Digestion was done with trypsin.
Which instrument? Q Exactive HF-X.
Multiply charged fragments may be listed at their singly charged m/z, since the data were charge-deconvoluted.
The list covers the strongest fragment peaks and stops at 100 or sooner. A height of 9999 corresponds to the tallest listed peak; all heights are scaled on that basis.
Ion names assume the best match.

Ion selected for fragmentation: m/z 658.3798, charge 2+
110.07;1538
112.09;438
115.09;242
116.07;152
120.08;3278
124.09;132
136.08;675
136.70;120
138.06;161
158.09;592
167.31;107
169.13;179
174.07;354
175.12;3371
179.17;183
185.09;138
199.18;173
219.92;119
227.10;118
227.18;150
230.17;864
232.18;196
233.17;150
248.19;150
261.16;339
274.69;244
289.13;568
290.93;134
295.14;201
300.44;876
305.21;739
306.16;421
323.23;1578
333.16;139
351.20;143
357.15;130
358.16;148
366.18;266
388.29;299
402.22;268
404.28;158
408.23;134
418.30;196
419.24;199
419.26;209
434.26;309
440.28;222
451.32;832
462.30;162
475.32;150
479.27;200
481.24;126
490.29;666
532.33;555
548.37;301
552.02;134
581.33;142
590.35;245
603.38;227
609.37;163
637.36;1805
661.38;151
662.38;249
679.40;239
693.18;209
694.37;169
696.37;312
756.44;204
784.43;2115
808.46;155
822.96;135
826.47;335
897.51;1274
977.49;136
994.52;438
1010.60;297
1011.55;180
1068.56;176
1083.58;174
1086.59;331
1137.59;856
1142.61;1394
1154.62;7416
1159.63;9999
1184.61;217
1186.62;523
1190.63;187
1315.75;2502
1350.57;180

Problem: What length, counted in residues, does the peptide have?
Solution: Its length is 8 residues.

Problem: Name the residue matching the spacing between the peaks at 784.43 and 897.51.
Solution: The match is leucine or isoleucine (L/I): gap 113.08, residue mass 113.08.

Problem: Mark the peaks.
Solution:
- 175.12: y(1) +R
- 306.16: y(2) +M
- 419.24: y(3) +L
- 532.33: y(4) +L
- 679.40: y(5) +F
- 826.47: y(6) +F
- 419.26: b(1) +[+304.2071]-N
- 490.29: b(2) +A
- 637.36: b(3) +F
- 784.43: b(4) +F
- 897.51: b(5) +L
- 1010.60: b(6) +L
- 158.09: y(1)-17
- 289.13: y(2)-17
- 402.22: y(3)-17
- 662.38: y(5)-17
- 462.30: a(2)
- 609.37: a(3)
- 756.44: a(4)
- 1315.75: p
- 366.18: AFF internal
- 408.23: FFL internal
- 479.27: AFFL internal
- 112.09: immonium R-17
- 120.08: immonium F
- 305.21: intact tag

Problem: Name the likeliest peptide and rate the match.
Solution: [+304.2071]-NAFFLLMR
Confidence: 0.99
Other contenders: none found

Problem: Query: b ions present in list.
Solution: b1, b2, b3, b4, b5 and b6.

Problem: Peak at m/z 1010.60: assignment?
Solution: The peak at m/z 1010.60 is assigned to b(6), which represents the first 6 residues (NAFFLL), charge 1+.